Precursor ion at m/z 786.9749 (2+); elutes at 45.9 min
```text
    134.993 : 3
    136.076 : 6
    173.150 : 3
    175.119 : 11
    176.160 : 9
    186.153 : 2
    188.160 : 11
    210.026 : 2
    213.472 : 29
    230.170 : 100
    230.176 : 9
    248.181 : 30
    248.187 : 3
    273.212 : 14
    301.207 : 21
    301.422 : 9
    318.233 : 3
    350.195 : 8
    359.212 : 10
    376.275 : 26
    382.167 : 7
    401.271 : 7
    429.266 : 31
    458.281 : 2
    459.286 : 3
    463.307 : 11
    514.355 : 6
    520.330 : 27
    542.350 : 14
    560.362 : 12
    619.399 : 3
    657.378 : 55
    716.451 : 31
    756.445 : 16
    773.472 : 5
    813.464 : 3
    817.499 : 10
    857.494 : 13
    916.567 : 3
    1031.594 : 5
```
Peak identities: {"230.170": "intact tag", "273.212": "a1", "301.207": "b1", "376.275": "y1", "401.271": "a2", "429.266": "b2", "463.307": "y2", "514.355": "a3", "520.330": "y3", "542.350": "b3", "619.399": "y4", "657.378": "b4", "716.451": "y5", "756.445": "b5", "817.499": "y6", "857.494": "b6", "916.567": "y7", "1031.594": "y8"}
Ranking:
1. [+229.1629]-AQIDVTPVGSK[+229.1629]: 99%
Intensity explained: 69%; Bonds covered: 10 of 10; Species: Mus musculus; Observed mass: 1571.935 Da; Residues the ladder does not order: none

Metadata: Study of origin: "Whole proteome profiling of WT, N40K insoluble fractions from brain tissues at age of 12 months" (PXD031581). Species sampled: Mus musculus. Sample details: run type: fraction series; material: hippocampus; time: 12 months of age; extract: RIPA-insoluble fraction (8 M urea, 2% SDS); tmt mix: wild type and N40K transgenic; fraction: 33. Proteins were cut into peptides with trypsin. MS2 spectra: HCD, acquired on Q Exactive HF.